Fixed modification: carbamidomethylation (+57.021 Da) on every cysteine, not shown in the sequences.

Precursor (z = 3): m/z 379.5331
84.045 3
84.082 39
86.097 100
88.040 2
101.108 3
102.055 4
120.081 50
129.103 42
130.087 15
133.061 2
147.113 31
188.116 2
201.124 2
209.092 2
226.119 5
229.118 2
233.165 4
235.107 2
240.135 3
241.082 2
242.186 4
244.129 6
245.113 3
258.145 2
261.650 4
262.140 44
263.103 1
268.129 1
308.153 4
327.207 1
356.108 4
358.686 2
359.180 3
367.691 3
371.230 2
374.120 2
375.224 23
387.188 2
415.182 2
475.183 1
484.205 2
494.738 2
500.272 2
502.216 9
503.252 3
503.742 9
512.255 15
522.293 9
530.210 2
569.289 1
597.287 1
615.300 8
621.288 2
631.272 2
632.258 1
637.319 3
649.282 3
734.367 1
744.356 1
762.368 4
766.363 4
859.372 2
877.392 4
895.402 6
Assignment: IKEEDFIDK
Confidence in the match: 99%
Theoretical neutral mass: 1135.5761 Da | Matched intensity: 92% | Bond coverage: 8 of 8 | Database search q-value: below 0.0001 | Residues whose order the peaks leave open: none
Fragment assignments:
86.097: L/I immonium
120.081: F immonium
262.140: y2
129.103: y1-H2O
84.082: K-NH3 immonium
147.113: y1
375.224: y3
512.255: y8++
130.087: y1-NH3
503.742: y8-NH3++
502.216: internal KEED
522.293: y4
615.300: b5
895.402: y7
244.129: y2-H2O
102.055: E immonium
762.368: b6
308.153: b5++
261.650: y4++
242.186: b2
766.363: y6
356.108: internal EED-H2O
877.392: y7-H2O
245.113: y2-NH3
503.252: y8-H2O++
240.135: internal KE-H2O
637.319: y5
84.045: E-H2O immonium
101.108: K immonium
235.107: internal DF-CO
88.040: D immonium
188.116: y3++
374.120: internal EED
500.272: b4
229.118: internal ID
371.230: b3
387.188: internal KEE
258.145: internal KE
201.124: internal ID-CO
597.287: b5-H2O
744.356: b6-H2O
734.367: a6
263.103: internal DF

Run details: The sample was obtained from Photorhabdus laumondii. Enzymatic digestion was performed using trypsin. Which instrument? Q Exactive.